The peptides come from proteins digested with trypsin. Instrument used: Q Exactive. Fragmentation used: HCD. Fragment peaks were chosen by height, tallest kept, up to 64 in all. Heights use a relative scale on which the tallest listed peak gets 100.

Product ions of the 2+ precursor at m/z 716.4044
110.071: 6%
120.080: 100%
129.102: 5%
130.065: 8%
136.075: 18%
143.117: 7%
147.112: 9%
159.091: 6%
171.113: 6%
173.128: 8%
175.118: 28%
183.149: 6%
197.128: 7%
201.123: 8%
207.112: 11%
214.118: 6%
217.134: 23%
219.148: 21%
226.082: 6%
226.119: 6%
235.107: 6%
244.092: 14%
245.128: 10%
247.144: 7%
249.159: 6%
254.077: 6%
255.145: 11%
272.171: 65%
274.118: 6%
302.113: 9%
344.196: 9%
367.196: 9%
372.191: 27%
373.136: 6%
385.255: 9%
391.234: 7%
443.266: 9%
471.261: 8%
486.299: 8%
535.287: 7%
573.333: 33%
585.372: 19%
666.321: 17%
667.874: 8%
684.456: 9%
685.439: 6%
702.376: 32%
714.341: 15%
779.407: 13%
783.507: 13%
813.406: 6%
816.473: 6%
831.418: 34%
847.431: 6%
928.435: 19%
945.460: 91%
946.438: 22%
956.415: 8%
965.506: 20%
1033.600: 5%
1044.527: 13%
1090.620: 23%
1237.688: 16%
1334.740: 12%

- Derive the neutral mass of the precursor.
  With 1.00728 as the proton mass, (m/z − 1.00728) × 2 = 1430.794 Da.

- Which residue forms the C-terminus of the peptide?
  R, that is, arginine.

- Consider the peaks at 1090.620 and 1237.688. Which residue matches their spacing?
  That is a gap of 147.068, so it matches phenylalanine (F) (residue mass 147.068).

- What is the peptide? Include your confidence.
  PPFGSYVVPITVR (firm, 99%)

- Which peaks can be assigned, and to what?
  120.080 is Imm-F, 136.075 is Imm-Y, 175.118 is y1, 585.372 is y5, 667.874 is y12^2, 783.507 is y7, 847.431 is b8, 1033.600 is y9, 1090.620 is y10, 1237.688 is y11, 1334.740 is y12

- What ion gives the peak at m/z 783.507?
  You are looking at y7 at m/z 783.507, which corresponds to the last 7 residues (VVPITVR), charge 1+.